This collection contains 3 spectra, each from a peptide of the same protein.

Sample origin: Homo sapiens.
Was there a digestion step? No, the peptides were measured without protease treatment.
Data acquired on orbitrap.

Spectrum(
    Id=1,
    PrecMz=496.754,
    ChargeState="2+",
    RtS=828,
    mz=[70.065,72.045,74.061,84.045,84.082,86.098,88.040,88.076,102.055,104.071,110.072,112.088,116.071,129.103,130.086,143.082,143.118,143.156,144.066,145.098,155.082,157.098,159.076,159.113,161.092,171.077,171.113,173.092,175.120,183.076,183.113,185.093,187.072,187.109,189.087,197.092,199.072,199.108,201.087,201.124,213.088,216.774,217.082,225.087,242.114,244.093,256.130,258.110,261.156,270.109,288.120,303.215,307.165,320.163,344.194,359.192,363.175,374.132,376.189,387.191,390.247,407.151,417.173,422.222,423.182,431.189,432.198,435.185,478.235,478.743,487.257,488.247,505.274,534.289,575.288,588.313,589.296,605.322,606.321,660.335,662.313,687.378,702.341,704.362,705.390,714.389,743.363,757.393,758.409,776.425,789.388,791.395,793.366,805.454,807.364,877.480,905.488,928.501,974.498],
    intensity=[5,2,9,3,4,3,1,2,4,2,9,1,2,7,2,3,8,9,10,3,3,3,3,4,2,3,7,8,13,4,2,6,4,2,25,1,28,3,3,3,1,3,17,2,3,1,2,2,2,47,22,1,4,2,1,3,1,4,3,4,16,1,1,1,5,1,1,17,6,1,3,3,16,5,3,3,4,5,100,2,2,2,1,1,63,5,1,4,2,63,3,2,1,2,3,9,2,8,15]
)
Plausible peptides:
1) DTAVTDSKR, very high
Annotation: y1 at 175.120 | y2 at 303.215 | y3 at 390.247 | y4 at 505.274 | y5 at 606.321 | y6 at 705.390 | y7 at 776.425 | y8 at 877.480 | b2 at 217.082 | b3 at 288.120 | b4 at 387.191 | y4-H2O at 487.257 | y5-H2O at 588.313 | y5-NH3 at 589.296 | y6-H2O at 687.378 | y6-H2O 2+ at 344.194 | y7-H2O at 758.409 | b2-H2O at 199.072 | b3-H2O at 270.109 | a1 at 88.040 | a2 at 189.087 | a4 at 359.192 | prec-NH3 2+ at 488.247 | internal AV-CO at 143.118 | internal TA-CO at 145.098 | internal TA-H2O at 155.082 | internal AV at 171.113 | internal TA at 173.092 | internal VT-H2O at 183.113 | internal VT at 201.124 | immonium T at 74.061 | immonium K-NH3 at 84.082 | immonium R-NH3 at 112.088

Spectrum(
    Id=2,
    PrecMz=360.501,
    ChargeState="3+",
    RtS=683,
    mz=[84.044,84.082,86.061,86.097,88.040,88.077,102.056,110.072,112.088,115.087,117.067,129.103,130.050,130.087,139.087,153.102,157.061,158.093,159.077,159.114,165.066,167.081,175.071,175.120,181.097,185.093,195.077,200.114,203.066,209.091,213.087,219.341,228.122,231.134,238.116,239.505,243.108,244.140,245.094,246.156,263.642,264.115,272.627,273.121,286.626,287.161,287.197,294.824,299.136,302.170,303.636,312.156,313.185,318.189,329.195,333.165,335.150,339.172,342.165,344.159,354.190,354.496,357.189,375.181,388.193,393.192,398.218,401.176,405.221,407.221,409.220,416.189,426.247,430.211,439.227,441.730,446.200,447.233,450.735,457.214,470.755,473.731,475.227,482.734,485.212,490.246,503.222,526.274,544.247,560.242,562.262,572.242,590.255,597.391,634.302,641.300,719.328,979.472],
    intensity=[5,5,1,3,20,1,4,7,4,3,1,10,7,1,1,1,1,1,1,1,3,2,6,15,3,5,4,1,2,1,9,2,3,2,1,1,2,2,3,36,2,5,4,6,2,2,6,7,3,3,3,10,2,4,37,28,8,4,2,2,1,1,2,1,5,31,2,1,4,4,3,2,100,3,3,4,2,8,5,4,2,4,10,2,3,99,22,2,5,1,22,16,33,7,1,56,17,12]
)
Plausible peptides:
1) DSRSGSPM(ox)AR, very high
Annotation: y1 at 175.120 | y2 at 246.156 | y3 at 393.192 | y4 at 490.246 | y6 at 634.302 | y8 2+ at 439.227 | y9 2+ at 482.734 | b2 at 203.066 | b4 at 446.200 | b5 at 503.222 | b6 at 590.255 | b7 2+ at 344.159 | y1-NH3 at 158.093 | y3-CH4SO at 329.195 | y3-H2O at 375.181 | y4-CH4SO at 426.247 | y5-NH3 at 560.242 | y8-CH4SO 2+ at 407.221 | y8-H2O 2+ at 430.211 | y9-CH4SO 2+ at 450.735 | y9-H2O 2+ at 473.731 | b5-H2O at 485.212 | b5-H2O 2+ at 243.108 | b6-H2O at 572.242 | b6-H2O 2+ at 286.626 | b7-H2O 2+ at 335.150 | a1 at 88.040 | a2 at 175.071 | a5 at 475.227 | a6 at 562.262 | prec-CH4SO 3+ at 339.172 | prec-H2O 3+ at 354.496 | internal SRSG at 388.193 | immonium R-NH3 at 112.088

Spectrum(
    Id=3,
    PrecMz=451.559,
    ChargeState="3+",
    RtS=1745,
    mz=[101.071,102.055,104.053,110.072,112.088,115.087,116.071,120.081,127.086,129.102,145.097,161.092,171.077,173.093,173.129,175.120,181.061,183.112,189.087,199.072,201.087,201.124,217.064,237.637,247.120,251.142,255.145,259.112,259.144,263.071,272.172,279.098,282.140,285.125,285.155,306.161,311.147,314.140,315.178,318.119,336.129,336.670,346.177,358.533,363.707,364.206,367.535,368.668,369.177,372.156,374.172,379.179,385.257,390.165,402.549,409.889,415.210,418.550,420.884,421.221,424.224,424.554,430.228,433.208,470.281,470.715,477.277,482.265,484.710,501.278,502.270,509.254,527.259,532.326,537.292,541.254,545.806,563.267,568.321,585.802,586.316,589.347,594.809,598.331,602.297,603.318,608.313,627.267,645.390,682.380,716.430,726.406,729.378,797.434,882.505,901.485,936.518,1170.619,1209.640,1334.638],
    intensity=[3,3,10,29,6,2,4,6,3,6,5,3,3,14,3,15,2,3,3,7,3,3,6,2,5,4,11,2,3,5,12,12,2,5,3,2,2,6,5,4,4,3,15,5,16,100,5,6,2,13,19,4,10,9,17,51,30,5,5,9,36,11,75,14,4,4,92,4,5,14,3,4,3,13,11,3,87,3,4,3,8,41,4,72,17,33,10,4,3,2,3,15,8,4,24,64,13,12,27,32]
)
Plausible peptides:
1) M(ox)DHARHGFLPR, very high
Annotation: y1 at 175.120 | y2 at 272.172 | y3 at 385.257 | y4 at 532.326 | y5 at 589.347 | y6 at 726.406 | y6 2+ at 363.707 | y7 at 882.505 | y8 2+ at 477.277 | y9 2+ at 545.806 | y9 3+ at 364.206 | y10 2+ at 603.318 | y10 3+ at 402.549 | b2 at 263.071 | b5 at 627.267 | b5 2+ at 314.140 | b8 2+ at 484.710 | b9 2+ at 541.254 | y2-NH3 at 255.145 | y8-NH3 at 936.518 | y9-NH3 2+ at 537.292 | y10-NH3 2+ at 594.809 | b2-CH4SO at 199.072 | b3-CH4SO at 336.129 | b5-CH4SO at 563.267 | prec-CH4SO 3+ at 430.228 | immonium M at 104.053 | immonium H at 110.072 | immonium R-NH3 at 112.088 | immonium F at 120.081

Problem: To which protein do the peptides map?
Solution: Myelin basic protein (MBP, P02686).

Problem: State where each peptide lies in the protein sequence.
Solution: DTAVTDSKR (61-69), MDHARHGFLPR (155-165), DSRSGSPMAR (294-303).

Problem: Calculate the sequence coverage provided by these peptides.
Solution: They account for 30 of the protein's 304 residues (10%).